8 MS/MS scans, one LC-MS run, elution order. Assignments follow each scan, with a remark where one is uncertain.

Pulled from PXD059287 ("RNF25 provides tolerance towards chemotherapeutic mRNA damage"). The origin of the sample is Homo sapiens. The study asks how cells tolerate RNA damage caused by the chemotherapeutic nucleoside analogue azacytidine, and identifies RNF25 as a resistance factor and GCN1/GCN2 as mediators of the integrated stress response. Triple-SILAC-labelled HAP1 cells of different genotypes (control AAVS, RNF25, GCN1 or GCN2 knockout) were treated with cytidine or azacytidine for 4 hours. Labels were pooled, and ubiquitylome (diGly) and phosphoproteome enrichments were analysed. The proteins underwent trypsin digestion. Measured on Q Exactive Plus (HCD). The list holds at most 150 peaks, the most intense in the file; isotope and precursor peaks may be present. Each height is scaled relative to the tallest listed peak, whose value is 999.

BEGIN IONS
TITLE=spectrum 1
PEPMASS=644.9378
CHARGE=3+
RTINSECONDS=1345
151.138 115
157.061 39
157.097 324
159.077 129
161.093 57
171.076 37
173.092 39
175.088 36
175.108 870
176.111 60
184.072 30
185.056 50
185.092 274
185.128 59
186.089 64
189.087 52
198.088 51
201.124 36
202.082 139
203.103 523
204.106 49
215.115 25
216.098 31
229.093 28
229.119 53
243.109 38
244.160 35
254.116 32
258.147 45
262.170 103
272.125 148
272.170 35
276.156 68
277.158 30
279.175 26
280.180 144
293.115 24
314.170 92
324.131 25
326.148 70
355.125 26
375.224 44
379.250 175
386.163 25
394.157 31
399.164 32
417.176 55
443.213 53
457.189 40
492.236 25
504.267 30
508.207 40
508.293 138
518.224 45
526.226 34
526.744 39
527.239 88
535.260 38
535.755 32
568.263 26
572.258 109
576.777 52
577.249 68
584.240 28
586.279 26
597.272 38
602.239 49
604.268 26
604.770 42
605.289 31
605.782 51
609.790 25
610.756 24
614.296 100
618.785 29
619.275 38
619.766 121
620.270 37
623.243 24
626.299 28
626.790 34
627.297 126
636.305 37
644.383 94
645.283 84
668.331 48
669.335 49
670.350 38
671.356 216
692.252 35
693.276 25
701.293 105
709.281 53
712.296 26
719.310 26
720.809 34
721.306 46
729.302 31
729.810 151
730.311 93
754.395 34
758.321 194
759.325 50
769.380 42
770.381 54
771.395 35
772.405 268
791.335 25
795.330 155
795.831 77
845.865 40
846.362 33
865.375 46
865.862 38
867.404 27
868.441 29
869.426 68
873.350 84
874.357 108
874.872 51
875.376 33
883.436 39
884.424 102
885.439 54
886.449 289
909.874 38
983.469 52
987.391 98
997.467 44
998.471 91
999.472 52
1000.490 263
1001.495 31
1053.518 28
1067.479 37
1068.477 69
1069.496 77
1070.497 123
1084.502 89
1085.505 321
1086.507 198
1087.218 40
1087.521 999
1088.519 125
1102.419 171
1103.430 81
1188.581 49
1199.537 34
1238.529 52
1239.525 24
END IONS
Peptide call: GGAGTMGYK(+8.01)DNDGEEEER(+10.01)
Confidence: high
PTMs: a heavy SILAC label on K9 and a heavy SILAC label on R18 | Precursor mass error: -0.3 ppm | Protein: Protein LIAT1 (LIAT1, Q6ZQX7) | Species: Homo sapiens
Assigned peaks: 185.128 is y1, 186.089 is b3, 215.115 is a4, 243.109 is b4, 314.170 is y2, 326.148 is b5-H2O, 443.213 is y3, 457.189 is b6-H2O, 572.258 is y4, 610.756 is y10-H2O²⁺, 619.766 is y10²⁺, 620.270 is y10²⁺ 13C, 701.293 is y5, 720.809 is y12-H2O²⁺, 721.306 is y12-NH3²⁺, 729.810 is y12²⁺, 730.311 is y12²⁺ 13C, 758.321 is y6, 759.325 is y6 13C, 795.330 is y13²⁺, 795.831 is y13²⁺ 13C, 845.865 is y14²⁺, 846.362 is y14²⁺ 13C, 865.862 is y15-NH3²⁺, 873.350 is y7, 874.357 is y15²⁺, 909.874 is y16²⁺, 987.391 is y8, 1102.419 is y9, 1103.430 is y9 13C, 1238.529 is y10, 1239.525 is y10 13C

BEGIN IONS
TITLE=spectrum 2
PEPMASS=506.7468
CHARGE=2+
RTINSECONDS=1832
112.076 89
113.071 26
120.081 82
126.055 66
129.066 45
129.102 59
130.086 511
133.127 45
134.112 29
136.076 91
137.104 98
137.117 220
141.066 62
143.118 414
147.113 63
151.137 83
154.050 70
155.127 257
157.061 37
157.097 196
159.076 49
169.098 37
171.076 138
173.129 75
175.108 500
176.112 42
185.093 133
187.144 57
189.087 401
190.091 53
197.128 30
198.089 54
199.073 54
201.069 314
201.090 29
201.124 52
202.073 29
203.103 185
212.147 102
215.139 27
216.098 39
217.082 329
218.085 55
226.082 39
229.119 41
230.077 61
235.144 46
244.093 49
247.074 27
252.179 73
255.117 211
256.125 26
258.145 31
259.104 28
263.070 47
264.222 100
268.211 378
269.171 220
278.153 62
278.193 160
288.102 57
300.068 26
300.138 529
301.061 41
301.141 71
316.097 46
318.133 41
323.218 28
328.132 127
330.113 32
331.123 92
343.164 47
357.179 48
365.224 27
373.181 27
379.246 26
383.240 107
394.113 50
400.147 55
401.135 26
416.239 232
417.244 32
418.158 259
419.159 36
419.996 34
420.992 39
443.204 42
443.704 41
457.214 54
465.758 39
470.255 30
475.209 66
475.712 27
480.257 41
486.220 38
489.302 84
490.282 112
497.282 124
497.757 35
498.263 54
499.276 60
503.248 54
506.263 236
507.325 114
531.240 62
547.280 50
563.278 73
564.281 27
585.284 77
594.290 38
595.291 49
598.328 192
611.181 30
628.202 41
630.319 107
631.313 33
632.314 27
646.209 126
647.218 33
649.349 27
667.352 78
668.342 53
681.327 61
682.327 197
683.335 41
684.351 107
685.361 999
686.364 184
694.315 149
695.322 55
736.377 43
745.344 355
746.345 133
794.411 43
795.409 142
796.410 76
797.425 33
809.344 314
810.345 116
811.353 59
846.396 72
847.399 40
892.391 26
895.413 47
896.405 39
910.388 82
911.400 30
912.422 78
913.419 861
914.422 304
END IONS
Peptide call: VC[+125.0477]STNDLK[+8.0142]
Confidence: fairly high
Protein: Poly [ADP-ribose] polymerase 1 (PARP1, P09874) | Species: Homo sapiens
Assigned peaks: 137.117 is y1-H2O, 155.127 is y1, 268.211 is y2, 300.138 is a2, 301.141 is a2 13C, 328.132 is b2, 331.123 is int. TND, 343.164 is int. NDL, 365.224 is y3-H2O, 383.240 is y3, 418.158 is int. STND, 419.159 is int. STND 13C, 457.214 is y7²⁺, 480.257 is y4-NH3, 497.282 is y4, 598.328 is y5, 667.352 is y6-H2O, 685.361 is y6, 686.364 is y6 13C, 895.413 is y7-H2O, 913.419 is y7, 914.422 is y7 13C

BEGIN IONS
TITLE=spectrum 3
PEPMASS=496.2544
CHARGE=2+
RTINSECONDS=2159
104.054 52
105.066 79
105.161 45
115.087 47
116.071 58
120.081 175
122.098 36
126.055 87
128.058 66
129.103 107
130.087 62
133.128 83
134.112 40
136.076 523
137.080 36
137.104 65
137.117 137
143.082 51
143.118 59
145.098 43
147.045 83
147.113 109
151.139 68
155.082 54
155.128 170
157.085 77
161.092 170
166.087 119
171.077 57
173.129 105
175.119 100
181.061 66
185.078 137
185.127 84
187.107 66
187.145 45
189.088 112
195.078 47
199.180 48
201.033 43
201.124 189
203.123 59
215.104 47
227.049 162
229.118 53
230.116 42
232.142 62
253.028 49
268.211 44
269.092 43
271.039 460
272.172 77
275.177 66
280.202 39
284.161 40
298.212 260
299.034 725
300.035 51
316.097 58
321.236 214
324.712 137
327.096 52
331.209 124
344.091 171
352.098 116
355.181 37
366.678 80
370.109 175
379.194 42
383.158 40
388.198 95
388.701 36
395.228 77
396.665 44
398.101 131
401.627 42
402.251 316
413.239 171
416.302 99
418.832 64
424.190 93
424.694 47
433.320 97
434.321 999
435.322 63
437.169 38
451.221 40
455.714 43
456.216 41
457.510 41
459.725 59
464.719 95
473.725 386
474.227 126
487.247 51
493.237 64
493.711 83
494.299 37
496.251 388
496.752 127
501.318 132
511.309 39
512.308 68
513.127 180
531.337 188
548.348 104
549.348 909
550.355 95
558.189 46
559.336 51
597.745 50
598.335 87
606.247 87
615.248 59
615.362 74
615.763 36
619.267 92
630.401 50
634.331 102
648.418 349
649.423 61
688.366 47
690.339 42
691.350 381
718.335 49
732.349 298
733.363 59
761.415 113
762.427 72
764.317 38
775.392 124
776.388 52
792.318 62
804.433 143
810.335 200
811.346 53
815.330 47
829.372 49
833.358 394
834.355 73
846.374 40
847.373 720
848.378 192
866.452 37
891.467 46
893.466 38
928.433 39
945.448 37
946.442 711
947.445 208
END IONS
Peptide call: C[+125.0477]DVDIR[+10.0083]K[+8.0142]
Confidence: medium
Assigned peaks: 137.117 is y1-H2O, 155.128 is y1, 275.177 is y4²⁺, 316.097 is a2, 321.236 is y2, 324.712 is y5²⁺, 344.091 is b2, 395.228 is int. DIR[+10.0083], 434.321 is y3, 435.322 is y3 13C, 487.247 is precursor-H2O²⁺, 494.299 is int. VDIR[+10.0083], 496.251 is precursor²⁺, 496.752 is precursor²⁺ 13C, 531.337 is y4-H2O, 549.348 is y4, 550.355 is y4 13C, 558.189 is b4, 630.401 is y5-H2O, 648.418 is y5, 649.423 is y5 13C

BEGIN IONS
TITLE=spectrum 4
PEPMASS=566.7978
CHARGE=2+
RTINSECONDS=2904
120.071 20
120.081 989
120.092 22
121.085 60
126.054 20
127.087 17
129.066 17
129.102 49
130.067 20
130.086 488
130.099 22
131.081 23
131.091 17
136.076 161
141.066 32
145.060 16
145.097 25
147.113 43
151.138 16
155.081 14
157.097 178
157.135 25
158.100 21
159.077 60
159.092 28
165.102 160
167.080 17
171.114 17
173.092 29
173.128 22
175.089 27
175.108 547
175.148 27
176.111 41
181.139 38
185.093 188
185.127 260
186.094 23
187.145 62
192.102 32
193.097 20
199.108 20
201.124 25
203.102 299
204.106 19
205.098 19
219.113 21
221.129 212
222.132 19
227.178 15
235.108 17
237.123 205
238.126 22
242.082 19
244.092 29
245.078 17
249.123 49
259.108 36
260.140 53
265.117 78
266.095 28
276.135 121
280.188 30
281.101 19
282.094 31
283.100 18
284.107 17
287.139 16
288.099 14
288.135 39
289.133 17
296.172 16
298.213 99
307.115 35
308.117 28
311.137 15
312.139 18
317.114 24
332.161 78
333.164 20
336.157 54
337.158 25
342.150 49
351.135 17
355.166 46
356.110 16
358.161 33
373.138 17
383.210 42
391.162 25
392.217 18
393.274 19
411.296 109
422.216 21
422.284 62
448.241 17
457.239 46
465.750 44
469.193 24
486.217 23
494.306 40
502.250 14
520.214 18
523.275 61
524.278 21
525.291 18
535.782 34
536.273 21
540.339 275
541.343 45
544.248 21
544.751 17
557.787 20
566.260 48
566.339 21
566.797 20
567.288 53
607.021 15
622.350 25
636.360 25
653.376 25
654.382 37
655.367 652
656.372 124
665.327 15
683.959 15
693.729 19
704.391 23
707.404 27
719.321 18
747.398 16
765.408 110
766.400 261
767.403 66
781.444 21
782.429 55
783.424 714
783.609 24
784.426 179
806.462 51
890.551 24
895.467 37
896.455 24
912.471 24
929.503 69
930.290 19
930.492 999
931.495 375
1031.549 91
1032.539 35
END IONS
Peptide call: TTFQDELIR(+10.01)
Confidence: high
PTMs: a heavy SILAC label on R9 | Precursor mass error: +1.0 ppm | Protein: Microtubule-associated protein 9 (MAP9, Q49MG5) | Species: Homo sapiens
Assigned peaks: 120.081 is Imm-F, 121.085 is Imm-F 13C, 175.108 is a2, 176.111 is a2 13C, 185.093 is b2-H2O, 185.127 is y1, 203.102 is b2, 204.106 is b2 13C, 221.129 is int. TF-CO, 222.132 is int. TF-CO 13C, 227.178 is int. LI, 244.092 is int. QD, 245.078 is int. DE, 249.123 is int. TF, 276.135 is int. FQ, 298.213 is y2, 332.161 is b3-H2O, 333.164 is b3-H2O 13C, 358.161 is int. DEL, 373.138 is int. QDE, 383.210 is y6-H2O²⁺, 391.162 is int. FQD, 392.217 is y6²⁺, 411.296 is y3, 457.239 is y7-NH3²⁺, 465.750 is y7²⁺, 486.217 is int. QDEL, 540.339 is y4, 541.343 is y4 13C, 566.797 is precursor²⁺, 655.367 is y5, 656.372 is y5 13C, 765.408 is y6-H2O, 766.400 is y6-NH3, 767.403 is y6-NH3 13C, 783.424 is y6, 784.426 is y6 13C, 930.492 is y7, 931.495 is y7 13C, 1031.549 is y8

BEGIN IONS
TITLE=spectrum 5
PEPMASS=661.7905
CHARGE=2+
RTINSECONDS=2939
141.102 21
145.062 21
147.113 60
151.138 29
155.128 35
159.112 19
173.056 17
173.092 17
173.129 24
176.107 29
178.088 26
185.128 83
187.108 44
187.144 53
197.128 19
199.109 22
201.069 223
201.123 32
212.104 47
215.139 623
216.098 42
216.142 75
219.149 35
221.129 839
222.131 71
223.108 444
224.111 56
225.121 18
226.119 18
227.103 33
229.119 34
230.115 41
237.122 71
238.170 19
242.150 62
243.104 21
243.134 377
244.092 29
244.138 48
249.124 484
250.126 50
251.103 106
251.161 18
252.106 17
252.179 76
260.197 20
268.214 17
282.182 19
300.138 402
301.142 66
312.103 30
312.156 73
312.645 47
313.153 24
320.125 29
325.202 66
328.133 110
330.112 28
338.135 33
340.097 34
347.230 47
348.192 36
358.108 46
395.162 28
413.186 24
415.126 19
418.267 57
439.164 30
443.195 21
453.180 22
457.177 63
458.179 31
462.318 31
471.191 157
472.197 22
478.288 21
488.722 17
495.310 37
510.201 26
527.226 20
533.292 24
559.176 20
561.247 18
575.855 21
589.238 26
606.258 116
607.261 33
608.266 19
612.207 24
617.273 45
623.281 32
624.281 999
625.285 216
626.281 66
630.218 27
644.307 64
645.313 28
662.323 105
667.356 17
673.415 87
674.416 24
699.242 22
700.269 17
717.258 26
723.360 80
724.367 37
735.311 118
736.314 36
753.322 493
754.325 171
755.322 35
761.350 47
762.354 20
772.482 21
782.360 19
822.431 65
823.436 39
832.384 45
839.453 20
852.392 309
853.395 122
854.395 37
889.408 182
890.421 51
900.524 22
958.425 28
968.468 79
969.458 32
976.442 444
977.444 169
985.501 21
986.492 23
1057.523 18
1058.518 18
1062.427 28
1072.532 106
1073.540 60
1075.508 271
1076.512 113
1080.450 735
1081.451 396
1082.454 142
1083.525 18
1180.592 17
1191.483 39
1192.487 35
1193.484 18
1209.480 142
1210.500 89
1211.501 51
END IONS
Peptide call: LEC[+125.0477]VEPNC[+125.0477]R[+10.0083]
Confidence: fairly high
Assigned peaks: 185.128 is y1, 215.139 is a2, 216.142 is a2 13C, 225.121 is b2-H2O, 243.134 is b2, 244.138 is b2 13C, 312.645 is y4²⁺, 413.186 is y2, 439.164 is int. EC[+125.0477]V-H2O, 443.195 is a3, 453.180 is b3-H2O, 457.177 is int. EC[+125.0477]V, 458.179 is int. EC[+125.0477]V 13C, 471.191 is b3, 472.197 is b3 13C, 510.201 is y3-NH3, 527.226 is y3, 624.281 is y4, 625.285 is y4 13C, 735.311 is y5-H2O, 736.314 is y5-H2O 13C, 753.322 is y5, 754.325 is y5 13C, 755.322 is y5 13C2, 852.392 is y6, 853.395 is y6 13C, 854.395 is y6 13C2, 1080.450 is y7, 1081.451 is y7 13C, 1082.454 is y7 13C2, 1191.483 is y8-H2O, 1192.487 is y8-H2O 13C, 1193.484 is y8-H2O 13C2, 1209.480 is y8

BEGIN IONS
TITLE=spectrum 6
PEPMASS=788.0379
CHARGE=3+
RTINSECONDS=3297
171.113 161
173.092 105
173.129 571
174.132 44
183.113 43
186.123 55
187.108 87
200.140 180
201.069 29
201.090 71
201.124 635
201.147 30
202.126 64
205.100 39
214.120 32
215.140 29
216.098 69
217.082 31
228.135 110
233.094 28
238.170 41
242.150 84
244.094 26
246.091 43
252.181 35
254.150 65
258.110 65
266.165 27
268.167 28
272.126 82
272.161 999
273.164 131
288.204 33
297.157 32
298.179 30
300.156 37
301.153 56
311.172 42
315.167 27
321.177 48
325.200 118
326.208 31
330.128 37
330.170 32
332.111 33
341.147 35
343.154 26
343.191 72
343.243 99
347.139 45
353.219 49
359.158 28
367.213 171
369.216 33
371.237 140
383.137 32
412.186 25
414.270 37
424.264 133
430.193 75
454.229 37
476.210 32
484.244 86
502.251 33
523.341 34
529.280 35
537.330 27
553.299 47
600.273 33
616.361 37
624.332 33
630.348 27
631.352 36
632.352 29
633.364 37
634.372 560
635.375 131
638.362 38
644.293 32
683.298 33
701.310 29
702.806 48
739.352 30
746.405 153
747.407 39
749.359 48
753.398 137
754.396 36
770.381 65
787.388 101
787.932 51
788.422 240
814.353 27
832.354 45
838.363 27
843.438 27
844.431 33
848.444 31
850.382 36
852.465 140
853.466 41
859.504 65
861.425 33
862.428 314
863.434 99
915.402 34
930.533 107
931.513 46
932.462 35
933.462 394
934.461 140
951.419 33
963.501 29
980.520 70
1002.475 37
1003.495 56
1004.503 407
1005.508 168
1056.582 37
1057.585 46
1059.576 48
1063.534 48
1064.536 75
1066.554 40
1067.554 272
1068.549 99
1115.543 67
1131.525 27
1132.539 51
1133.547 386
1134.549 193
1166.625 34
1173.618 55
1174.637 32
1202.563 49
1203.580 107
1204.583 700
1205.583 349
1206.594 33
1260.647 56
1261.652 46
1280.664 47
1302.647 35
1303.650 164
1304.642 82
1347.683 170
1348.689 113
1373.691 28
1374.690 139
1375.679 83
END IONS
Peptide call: TAQETSTMTMNVSQVDDVVSSK(+4.03)
Confidence: fairly high
PTMs: a SILAC label on K22 | Precursor mass error: -2.5 ppm | Protein: Protein ELYS (AHCTF1, Q8WYP5) | Species: Homo sapiens
Assigned peaks: 173.092 is b2, 238.170 is y2, 301.153 is b3, 311.172 is y6-NH3²⁺, 325.200 is y3, 412.186 is b4-H2O, 424.264 is y4, 430.193 is b4, 523.341 is y5, 600.273 is b6-H2O, 638.362 is y6, 701.310 is b7-H2O, 753.398 is y7, 754.396 is y7 13C, 832.354 is b8-H2O, 852.465 is y8, 853.466 is y8 13C, 951.419 is b9, 963.501 is y9-NH3, 980.520 is y9, 1067.554 is y10, 1068.549 is y10 13C, 1166.625 is y11, 1280.664 is y12

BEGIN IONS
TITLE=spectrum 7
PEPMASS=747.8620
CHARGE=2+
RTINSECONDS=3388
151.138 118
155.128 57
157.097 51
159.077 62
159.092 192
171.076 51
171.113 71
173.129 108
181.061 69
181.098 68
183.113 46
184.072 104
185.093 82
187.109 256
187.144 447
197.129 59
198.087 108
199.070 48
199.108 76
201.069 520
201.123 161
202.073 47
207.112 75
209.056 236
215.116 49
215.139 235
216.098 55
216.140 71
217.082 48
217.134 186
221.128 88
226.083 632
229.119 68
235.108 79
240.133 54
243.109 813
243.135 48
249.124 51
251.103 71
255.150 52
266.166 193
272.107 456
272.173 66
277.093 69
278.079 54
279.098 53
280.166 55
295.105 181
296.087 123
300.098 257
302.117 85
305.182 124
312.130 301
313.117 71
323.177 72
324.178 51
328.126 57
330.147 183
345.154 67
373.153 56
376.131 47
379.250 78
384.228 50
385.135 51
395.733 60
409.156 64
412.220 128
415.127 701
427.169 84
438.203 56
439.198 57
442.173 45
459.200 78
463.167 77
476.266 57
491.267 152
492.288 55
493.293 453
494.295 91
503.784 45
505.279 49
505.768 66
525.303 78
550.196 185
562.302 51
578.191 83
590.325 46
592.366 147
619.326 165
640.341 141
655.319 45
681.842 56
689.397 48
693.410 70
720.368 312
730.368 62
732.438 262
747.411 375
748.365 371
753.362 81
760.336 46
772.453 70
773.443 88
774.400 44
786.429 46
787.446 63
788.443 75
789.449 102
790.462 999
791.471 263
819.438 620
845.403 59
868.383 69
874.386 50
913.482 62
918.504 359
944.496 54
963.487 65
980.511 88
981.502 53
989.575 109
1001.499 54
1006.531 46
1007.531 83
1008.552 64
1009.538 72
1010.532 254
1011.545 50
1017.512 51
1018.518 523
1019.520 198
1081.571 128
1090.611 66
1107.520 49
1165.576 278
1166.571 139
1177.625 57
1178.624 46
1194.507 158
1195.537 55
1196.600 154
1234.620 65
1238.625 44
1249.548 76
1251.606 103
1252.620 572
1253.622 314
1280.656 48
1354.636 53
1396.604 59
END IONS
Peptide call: NQSFC[+125.0477]PTVNLDK[+4.0251]
Confidence: fairly high
Protein: Large ribosomal subunit protein uL15 (RPL27A, P46776) | Species: Homo sapiens
Assigned peaks: 151.138 is y1, 215.116 is a2, 226.083 is b2-NH3, 243.109 is b2, 266.166 is y2, 312.130 is b3-H2O, 313.117 is b3-NH3, 330.147 is b3, 379.250 is y3, 395.733 is y7²⁺, 412.220 is int. PTVN, 459.200 is b4-H2O, 463.167 is int. SFC[+125.0477], 476.266 is y4-NH3, 493.293 is y4, 494.295 is y4 13C, 525.303 is int. PTVNL, 592.366 is y5, 681.842 is y11-H2O²⁺, 693.410 is y6, 772.453 is y7-H2O, 773.443 is y7-NH3, 790.462 is y7, 791.471 is y7 13C, 1001.499 is y8-NH3, 1018.518 is y8, 1019.520 is y8 13C, 1165.576 is y9, 1166.571 is y9 13C, 1234.620 is y10-H2O, 1252.620 is y10, 1253.622 is y10 13C

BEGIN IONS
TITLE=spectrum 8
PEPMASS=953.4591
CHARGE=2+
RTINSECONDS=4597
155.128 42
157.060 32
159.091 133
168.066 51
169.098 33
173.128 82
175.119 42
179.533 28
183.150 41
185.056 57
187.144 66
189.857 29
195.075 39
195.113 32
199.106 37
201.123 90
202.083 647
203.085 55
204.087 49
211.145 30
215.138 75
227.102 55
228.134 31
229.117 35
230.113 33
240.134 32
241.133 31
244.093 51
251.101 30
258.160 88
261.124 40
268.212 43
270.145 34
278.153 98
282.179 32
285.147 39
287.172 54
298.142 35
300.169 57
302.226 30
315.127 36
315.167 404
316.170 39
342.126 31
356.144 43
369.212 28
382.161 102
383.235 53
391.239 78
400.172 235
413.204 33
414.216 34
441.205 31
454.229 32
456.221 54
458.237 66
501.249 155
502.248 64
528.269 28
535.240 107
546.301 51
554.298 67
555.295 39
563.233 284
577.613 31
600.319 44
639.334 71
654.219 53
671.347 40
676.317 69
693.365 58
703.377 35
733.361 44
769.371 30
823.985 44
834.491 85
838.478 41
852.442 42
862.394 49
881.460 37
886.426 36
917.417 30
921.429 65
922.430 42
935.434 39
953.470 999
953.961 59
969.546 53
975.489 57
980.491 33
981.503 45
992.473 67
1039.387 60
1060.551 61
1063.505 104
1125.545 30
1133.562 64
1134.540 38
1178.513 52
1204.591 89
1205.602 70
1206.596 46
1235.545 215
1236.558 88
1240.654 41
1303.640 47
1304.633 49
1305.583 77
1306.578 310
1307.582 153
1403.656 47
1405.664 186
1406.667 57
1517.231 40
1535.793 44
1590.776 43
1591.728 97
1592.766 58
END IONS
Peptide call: SNIWVAGDAAC[+125.0477]FYDIK[+8.0142]
Confidence: fairly high
Protein: Apoptosis-inducing factor 1, mitochondrial (AIFM1, O95831) | Species: Homo sapiens
Assigned peaks: 155.128 is y1, 159.091 is Imm-W, 185.056 is b2-NH3, 201.123 is int. DI-CO, 202.083 is b2, 203.085 is b2 13C, 228.134 is int. NI, 229.117 is int. DI, 244.093 is int. AGD, 268.212 is y2, 287.172 is a3, 298.142 is b3-NH3, 300.169 is int. IW, 315.167 is b3, 316.170 is b3 13C, 383.235 is y3, 414.216 is int. NIW, 501.249 is b4, 546.301 is y4, 600.319 is b5, 654.219 is int. C[+125.0477]FYD, 671.347 is b6, 693.365 is y5, 921.429 is y6, 922.430 is y6 13C, 992.473 is y7, 1063.505 is y8, 1178.513 is y9, 1235.545 is y10, 1236.558 is y10 13C, 1306.578 is y11, 1307.582 is y11 13C, 1405.664 is y12, 1406.667 is y12 13C, 1591.728 is y13